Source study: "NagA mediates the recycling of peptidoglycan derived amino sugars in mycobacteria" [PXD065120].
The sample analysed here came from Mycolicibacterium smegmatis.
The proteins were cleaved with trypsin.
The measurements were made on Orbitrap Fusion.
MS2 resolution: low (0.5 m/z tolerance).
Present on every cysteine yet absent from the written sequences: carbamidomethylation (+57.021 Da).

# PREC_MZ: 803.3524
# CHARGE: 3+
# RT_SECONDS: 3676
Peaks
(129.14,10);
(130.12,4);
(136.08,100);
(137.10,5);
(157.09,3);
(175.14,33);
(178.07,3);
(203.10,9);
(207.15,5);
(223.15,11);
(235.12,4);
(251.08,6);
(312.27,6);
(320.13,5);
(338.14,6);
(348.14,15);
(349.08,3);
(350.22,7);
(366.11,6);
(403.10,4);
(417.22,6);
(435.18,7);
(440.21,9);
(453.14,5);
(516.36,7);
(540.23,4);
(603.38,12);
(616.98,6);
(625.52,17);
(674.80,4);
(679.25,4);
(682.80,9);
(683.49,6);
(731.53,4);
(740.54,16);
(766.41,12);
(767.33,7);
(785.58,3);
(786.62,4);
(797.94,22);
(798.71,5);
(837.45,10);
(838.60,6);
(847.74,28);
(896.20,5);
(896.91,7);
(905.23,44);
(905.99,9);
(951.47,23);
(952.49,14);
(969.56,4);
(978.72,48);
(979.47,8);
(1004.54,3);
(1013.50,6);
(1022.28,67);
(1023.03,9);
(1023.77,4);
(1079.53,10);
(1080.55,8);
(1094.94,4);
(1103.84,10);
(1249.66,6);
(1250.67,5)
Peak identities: imm(Y) = 136.08 | y1 = 175.14 | b2 = 203.10 | y2 = 312.27 | a3 = 338.14 | b3-H2O = 348.14 | b3 = 366.11 | b4-H2O = 435.18 | y3 = 440.21 | b4 = 453.14 | y4 = 603.38 | y10++ = 625.52 | y11++ = 682.80 | y12++ = 740.54 | y5 = 766.41 | y5 M+1 = 767.33 | y13++ = 797.94 | y6 = 837.45 | y6 M+1 = 838.60 | y14++ = 847.74 | y15++ = 905.23 | y7 = 951.47 | y7 M+1 = 952.49 | y16-H2O++ = 969.56 | y16++ = 978.72 | y17++ = 1022.28 | y8 = 1079.53 | y8 M+1 = 1080.55 | y18++ = 1103.84 | y10 = 1249.66 | y10 M+1 = 1250.67
Potential peptides:
* DSYSFDVDDDGLKNAYYQHR, probability 99%
Calculated monoisotopic mass: 2407.0353 Da; Cleavages seen: 17 of 19; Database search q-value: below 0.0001